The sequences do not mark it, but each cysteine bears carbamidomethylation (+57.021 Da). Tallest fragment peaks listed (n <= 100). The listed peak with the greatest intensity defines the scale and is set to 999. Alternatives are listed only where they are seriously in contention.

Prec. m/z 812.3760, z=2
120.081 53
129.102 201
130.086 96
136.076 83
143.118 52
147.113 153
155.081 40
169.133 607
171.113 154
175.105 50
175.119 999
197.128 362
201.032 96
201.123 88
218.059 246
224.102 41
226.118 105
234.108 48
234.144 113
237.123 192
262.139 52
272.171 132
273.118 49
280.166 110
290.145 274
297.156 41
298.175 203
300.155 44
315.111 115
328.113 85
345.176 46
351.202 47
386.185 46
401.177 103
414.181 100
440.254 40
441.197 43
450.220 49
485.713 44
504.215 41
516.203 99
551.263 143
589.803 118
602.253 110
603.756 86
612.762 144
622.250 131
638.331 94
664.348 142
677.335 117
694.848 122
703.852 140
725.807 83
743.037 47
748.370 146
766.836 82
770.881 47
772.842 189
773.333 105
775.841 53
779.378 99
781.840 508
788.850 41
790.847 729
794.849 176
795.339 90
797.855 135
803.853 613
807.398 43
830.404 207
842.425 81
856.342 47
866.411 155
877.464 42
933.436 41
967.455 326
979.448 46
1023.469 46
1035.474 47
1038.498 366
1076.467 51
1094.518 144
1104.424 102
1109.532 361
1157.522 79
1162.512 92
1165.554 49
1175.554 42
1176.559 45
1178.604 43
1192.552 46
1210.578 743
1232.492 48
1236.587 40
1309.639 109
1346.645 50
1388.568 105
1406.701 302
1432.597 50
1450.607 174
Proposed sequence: GCPVTAATSDLTSESK (confidence 0.90)
Formula: C65H110N18O28S
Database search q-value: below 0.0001
Protein match: Holocytochrome c-type synthase (Hccs, P53702)
Order not fixed by the main ion series: G1-C2, S13-E14
Peak labels: y1-H2O+ = 129.102 | y1-NH3+ = 130.086 | y1+ = 147.113 | b2+ = 218.059 | y2+ = 234.144 | int. PVT-H2O = 280.166 | int. PVT = 298.175 | b3+ = 315.111 | y3-H2O+ = 345.176 | a4+ = 386.185 | b4+ = 414.181 | y4+ = 450.220 | y5+ = 551.263 | y6+ = 664.348 | y14-H2O++ = 694.848 | y14++ = 703.852 | y7+ = 779.378 | y8+ = 866.411 | y9+ = 967.455 | y10+ = 1038.498 | y11+ = 1109.532 | y12-H2O+ = 1192.552 | y12+ = 1210.578 | y13+ = 1309.639 | y14+ = 1406.701

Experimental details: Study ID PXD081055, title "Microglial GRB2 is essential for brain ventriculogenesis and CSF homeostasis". In terms of species, the sample is from Mus musculus. Experimental condition: material: whole brain; genotype: microglia-specific Grb2 knockout (Cx3cr1-Cre Grb2 fl/fl); health: hydrocephalus. The proteins were cleaved with trypsin. Run on Q Exactive Plus, fragmented with HCD.